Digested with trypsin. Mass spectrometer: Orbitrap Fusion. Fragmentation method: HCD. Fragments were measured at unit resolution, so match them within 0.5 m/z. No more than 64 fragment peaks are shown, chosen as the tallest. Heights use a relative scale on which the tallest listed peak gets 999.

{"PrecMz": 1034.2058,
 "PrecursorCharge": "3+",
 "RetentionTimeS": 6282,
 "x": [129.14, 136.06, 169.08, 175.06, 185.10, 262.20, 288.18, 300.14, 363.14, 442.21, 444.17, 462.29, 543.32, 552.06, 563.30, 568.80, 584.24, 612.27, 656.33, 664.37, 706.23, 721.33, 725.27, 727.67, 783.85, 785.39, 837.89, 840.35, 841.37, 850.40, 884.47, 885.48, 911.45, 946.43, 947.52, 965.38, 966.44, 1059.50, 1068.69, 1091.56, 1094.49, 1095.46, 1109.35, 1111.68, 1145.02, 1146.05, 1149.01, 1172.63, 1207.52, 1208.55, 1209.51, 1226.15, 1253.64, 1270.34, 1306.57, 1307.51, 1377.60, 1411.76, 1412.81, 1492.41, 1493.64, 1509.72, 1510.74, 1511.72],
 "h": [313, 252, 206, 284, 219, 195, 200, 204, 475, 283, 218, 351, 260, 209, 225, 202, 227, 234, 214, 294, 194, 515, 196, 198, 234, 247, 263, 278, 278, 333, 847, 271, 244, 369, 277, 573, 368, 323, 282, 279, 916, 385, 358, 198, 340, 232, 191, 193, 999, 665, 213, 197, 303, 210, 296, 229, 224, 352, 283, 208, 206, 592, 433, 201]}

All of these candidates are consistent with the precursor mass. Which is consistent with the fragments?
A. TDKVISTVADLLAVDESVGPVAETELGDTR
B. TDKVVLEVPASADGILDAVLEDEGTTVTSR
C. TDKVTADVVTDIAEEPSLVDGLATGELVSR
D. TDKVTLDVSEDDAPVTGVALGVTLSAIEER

Candidate B.

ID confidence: almost certain
Peaks accounted for:
175.06  y1+
262.20  y2+
363.14  y3+
444.17  b4+
462.29  y4+
543.32  b5+
563.30  y5+
656.33  b6+
664.37  y6+
721.33  y7+
785.39  b7+
850.40  y8+
884.47  b8+
885.48  b8+ 13C
946.43  y18++
965.38  y9+
966.44  y9+ 13C
1059.50  b21-H2O++
1068.69  b21++
1094.49  y10+
1095.46  y10+ 13C
1109.35  y22++
1207.52  y11+
1208.55  y11+ 13C
1306.57  y12+
1307.51  y12+ 13C
1377.60  y13+